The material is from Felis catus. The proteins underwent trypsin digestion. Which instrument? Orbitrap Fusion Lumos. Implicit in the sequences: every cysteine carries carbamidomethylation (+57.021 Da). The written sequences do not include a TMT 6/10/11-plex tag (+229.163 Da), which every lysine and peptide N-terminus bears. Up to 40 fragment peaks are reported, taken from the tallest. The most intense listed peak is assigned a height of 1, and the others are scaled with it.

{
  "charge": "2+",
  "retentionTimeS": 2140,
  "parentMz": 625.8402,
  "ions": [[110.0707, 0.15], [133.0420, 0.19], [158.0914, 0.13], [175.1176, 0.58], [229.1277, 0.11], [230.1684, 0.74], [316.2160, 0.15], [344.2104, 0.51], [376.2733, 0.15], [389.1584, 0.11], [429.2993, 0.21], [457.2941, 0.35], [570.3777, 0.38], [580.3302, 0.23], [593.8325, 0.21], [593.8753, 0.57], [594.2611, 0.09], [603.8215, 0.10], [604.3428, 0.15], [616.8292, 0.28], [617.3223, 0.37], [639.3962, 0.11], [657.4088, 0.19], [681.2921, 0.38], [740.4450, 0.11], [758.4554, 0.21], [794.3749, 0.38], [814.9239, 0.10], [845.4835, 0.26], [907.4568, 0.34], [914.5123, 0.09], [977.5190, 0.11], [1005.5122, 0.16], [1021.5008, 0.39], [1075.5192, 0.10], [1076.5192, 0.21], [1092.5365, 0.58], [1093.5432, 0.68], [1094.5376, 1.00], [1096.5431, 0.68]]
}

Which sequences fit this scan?
NLLSTSCAR (confidence 99%)

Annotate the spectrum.
133.0420 is imm(C(cam)), 158.0914 is y1-17, 175.1176 is y1, 229.1277 is y2-17, 230.1684 is whole tag, 316.2160 is a1, 344.2104 is b1, 389.1584 is y3-17, 429.2993 is a2, 457.2941 is b2, 570.3777 is b3, 594.2611 is y5, 616.8292 is prec-18^2+, 617.3223 is prec-17^2+, 639.3962 is b4-18, 657.4088 is b4, 681.2921 is y6, 740.4450 is b5-18, 758.4554 is b5, 794.3749 is y7, 845.4835 is b6, 907.4568 is y8, 977.5190 is a7, 1005.5122 is b7

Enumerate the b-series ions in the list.
b1, b2, b3, b4, b5, b6 and b7.

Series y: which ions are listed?
y1, y5, y6, y7 and y8.

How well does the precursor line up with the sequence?
The calculated m/z is 625.8399, so the error is +0.5 ppm.